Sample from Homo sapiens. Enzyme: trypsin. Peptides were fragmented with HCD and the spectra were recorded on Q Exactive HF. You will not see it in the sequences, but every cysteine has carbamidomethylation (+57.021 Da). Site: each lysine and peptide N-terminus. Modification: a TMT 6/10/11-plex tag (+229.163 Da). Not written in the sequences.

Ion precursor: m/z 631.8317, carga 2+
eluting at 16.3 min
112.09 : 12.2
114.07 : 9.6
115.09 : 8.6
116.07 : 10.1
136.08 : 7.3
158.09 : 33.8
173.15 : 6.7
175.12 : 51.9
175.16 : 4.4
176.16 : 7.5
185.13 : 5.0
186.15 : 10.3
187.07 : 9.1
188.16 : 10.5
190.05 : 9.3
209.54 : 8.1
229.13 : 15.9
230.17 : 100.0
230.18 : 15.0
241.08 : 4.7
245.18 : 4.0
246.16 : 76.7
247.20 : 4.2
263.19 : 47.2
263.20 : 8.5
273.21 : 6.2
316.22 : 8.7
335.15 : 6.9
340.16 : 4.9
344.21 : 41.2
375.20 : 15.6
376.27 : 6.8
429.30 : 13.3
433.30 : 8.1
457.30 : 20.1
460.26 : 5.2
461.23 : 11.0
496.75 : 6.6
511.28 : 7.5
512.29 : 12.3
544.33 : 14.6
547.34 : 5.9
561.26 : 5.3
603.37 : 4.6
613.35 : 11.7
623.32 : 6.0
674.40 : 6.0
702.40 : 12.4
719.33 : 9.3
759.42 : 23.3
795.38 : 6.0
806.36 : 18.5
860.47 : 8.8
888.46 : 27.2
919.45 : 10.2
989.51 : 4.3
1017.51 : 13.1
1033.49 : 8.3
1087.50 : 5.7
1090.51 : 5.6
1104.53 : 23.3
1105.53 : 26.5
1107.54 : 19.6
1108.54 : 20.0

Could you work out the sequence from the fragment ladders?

The precursor m/z of 631.8317 at charge 2+ translates to a neutral mass of 1261.649 Da.

With water plus a proton (19.018) as the starting point, the y ladder from the C-terminus reads:
y1 175.12: +156.10 = R
y2 246.16: +71.04 = A
y3 375.20: +129.04 = E
y? 561.26: +186.06 = a gap (could be W, or A + D, or E + G, in either order)
y? 719.33: +158.07 = a gap (could be A + S, or G + T, in either order)
y? 806.36: +87.03 = S
y? 919.45: +113.09 = L/I
Subtract the last y ion from the whole peptide (MH+): 343.21 = N with the terminal +229.16

From a start of one proton (1.007), the b ions read from the N-terminal end:
b1 344.21: +343.20 = N with the terminal +229.16
b2 457.30: +113.09 = L/I
b3 544.33: +87.03 = S
b5 702.40: +158.07 = a gap (could be A + S, or G + T, in either order)
b6 759.42: +57.02 = G
b7 888.46: +129.04 = E
b8 1017.51: +129.05 = E
Last b -> MH+ - H2O (whole peptide): 227.14 = a gap (could be A + R, or L/I + N, or Q + V, in either order)

These singly charged ions give only part of the sequence: NLS<gap 158.07>GEEAR. L = Leu or Ile.

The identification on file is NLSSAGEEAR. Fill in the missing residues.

- SA: calculated 158.069, observed 158.07
Peptide mass: 1261.647 Da (calculated).

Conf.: near certain
Assigned peaks: 112.09 immonium R-NH3, 158.09 y1-NH3, 175.12 y1, 187.07 int. GE, 229.13 y2-NH3, 230.17 whole tag, 246.16 y2, 316.22 a1, 344.21 b1, 375.20 y3, 429.30 a2, 457.30 b2, 544.33 b3, 561.26 y5, 613.35 b4-H2O, 623.32 precursor-NH3^2+, 674.40 a5, 702.40 b5, 719.33 y7, 759.42 b6, 806.36 y8, 860.47 a7, 888.46 b7, 919.45 y9, 989.51 a8, 1017.51 b8